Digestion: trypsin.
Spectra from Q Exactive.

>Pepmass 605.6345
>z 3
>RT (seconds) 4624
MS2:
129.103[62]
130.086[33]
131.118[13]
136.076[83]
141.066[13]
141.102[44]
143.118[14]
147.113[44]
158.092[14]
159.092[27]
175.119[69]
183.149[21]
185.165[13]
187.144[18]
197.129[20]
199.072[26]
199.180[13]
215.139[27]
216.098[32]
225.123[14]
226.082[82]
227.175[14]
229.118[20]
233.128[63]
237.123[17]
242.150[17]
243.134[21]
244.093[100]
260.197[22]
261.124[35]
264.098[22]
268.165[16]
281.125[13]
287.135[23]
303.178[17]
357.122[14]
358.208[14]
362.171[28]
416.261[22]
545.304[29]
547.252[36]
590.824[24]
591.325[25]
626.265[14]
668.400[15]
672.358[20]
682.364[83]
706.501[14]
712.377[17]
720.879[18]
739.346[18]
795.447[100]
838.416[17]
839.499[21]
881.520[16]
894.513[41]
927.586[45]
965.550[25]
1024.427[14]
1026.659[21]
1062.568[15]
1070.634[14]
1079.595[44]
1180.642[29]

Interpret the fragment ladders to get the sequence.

Precursor m/z 605.6345 at 3+ works out to 1813.882 Da neutral mass.

y series, read from the C-terminus, starting from water plus a proton (19.018):
y1 175.119: +156.101 = R
y2 303.178: +128.059 = Q
y3 416.261: +113.083 = L/I
y4 545.304: +129.043 = E
y5 682.364: +137.060 = H
y6 795.447: +113.083 = L/I
y7 894.513: +99.066 = V
y8 965.550: +71.037 = A
y9 1079.595: +114.045 = N
y10 1180.642: +101.047 = T
From the final y ion to the whole peptide (MH+): 634.25 = unidentified residues

Result: [634.25]TNAVLHELQR, incomplete where a mass is shown. Mass does not tell L from I, so L stands for either.

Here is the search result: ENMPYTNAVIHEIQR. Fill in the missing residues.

ENMPY accounts for the 634.25 gap (calc. 634.242).
Its calculated mass is 1813.878 Da, and the precursor gives 1813.882.

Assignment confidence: 0.99
Ion assignments: 175.119 is y1 | 303.178 is y2 | 416.261 is y3 | 545.304 is y4 | 682.364 is y5 | 795.447 is y6 | 894.513 is y7 | 965.550 is y8 | 1079.595 is y9 | 1180.642 is y10 | 590.824 is y10++ | 672.358 is y11++ | 720.879 is y12++ | 244.093 is b2 | 158.092 is y1-NH3 | 1062.568 is y9-NH3 | 712.377 is y12-NH3++ | 226.082 is b2-H2O | 357.122 is b3-H2O | 216.098 is a2 | 215.139 is int(EI-CO) | 225.123 is int(EI-H2O) | 233.128 is int(PY-CO) | 242.150 is int(IQ) | 243.134 is int(EI) | 261.124 is int(PY) | 287.135 is int(TNA) | 362.171 is int(PYT) | 547.252 is int(PYTNA) | 136.076 is imm. Y | 591.325 is y10++ 13C